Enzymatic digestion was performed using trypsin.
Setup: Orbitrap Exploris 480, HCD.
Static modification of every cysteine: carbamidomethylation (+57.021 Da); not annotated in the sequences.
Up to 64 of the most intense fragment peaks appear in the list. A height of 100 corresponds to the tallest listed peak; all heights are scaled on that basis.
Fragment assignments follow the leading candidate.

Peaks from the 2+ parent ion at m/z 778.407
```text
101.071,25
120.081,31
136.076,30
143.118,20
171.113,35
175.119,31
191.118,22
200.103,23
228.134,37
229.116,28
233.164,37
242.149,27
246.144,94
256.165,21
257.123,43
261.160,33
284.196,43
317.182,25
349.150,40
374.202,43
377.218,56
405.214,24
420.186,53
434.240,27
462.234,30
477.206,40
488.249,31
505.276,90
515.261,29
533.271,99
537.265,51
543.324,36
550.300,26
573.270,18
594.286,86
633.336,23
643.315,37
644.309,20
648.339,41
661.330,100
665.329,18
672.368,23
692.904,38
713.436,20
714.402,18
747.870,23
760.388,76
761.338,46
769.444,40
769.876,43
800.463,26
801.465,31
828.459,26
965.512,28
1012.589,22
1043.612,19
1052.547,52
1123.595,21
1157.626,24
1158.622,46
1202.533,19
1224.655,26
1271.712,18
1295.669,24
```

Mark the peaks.
Imm-Q (101.071), Imm-F (120.081), y(1) (175.119), a(2) (233.164), b(2) (261.160), y(12)^2 (648.339), y(6) (713.436), y(7) (828.459), y(8) (965.512), y(9) (1052.547), y(10) (1123.595), y(12) (1295.669)

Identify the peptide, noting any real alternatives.
FLATASHDLQSPLR - 90%

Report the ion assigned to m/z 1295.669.
The signal at m/z 1295.669 is annotated y(12): the last 12 residues (ATASHDLQSPLR), charge 1+.

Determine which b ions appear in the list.
b2.